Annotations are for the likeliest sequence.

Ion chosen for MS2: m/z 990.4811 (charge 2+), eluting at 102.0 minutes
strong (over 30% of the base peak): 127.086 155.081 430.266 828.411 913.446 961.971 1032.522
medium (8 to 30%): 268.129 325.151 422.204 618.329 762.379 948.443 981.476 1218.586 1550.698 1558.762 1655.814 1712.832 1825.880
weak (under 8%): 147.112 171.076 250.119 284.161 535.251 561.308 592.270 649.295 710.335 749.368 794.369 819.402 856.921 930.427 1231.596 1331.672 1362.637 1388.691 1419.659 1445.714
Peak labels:
- 147.11: y1 +K
- 430.27: y4 +P(+15.99)GL
- 561.31: y5 +M
- 618.33: y6 +G
- 749.37: y7 +M
- 1032.52: y10 +P(+15.99)GL
- 1218.59: y12 +GE
- 1331.67: y13 +L
- 1388.69: y14 +G
- 1445.71: y15 +G
- 1558.76: y16 +P(+15.99)
- 1655.81: y17 +P
- 828.41: y17²⁺
- 1712.83: y18 +G
- 856.92: y18²⁺
- 1825.88: y19 +P(+15.99)
- 913.45: y19²⁺
- 961.97: y20²⁺ +P
- 155.08: b2 +GP
- 268.13: b3 +P(+15.99)
- 325.15: b4 +G
- 422.20: b5 +P
- 535.25: b6 +P(+15.99)
- 592.27: b7 +G
- 649.30: b8 +G
- 762.38: b9 +L
- 819.40: b10 +G
- 948.44: b11 +E
- 1231.60: b14 +P(+15.99)GL
- 1362.64: b15 +M
- 1419.66: b16 +G
- 1550.70: b17 +M
- 250.12: b3-H2O
- 930.43: b11-H2O
- 127.09: a2
- 981.48: parent-H2O²⁺
- 171.08: internal P(+15.99)G
- 284.16: internal P(+15.99)GL
Hits:
1. GPP(+15.99)GPP(+15.99)GGLGEP(+15.99)GLMGMP(+15.99)GLK, 75%
2. anything else, 25%
Measured neutral mass: 1978.948 Da

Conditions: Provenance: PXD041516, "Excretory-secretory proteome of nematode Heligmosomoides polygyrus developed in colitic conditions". The sample was obtained from Heligmosomoides polygyrus bakeri. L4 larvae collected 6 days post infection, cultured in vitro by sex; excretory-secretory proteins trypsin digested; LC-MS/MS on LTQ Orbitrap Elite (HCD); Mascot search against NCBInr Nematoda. Sample conditions: material: excretory-secretory products; time: L4 stage (6 days post infection). The protease used was trypsin. Spectrometer: LTQ Orbitrap Elite.